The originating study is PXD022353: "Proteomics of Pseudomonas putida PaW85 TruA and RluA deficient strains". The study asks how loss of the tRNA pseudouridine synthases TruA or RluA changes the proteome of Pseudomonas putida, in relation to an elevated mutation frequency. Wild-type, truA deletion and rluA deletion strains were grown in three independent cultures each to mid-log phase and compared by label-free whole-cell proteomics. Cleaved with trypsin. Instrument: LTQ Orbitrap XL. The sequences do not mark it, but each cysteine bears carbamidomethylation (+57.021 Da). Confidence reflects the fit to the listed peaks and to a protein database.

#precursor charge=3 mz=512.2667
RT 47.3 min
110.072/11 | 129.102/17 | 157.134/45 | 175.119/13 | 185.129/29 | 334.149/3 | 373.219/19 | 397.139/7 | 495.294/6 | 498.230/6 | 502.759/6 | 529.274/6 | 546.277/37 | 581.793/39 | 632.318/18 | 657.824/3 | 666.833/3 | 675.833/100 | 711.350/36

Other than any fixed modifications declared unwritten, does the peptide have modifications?
No modification to report.

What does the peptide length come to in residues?
15 residues.

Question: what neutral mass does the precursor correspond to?
1533.778 Da, i.e. (m/z − 1.00728) × 3.

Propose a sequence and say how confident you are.
LASTASSGDSEVRVR - high, 99%

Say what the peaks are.
a2	157.134
y1	175.119
b2	185.129
y6++	373.219
y9++	502.759
y10++	546.277
y11++	581.793
y12++	632.318
y13-H2O++	666.833
y13++	675.833
y14++	711.350

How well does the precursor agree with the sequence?
m/z (calc) = 512.2655; error = +2.3 ppm.

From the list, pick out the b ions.
b2.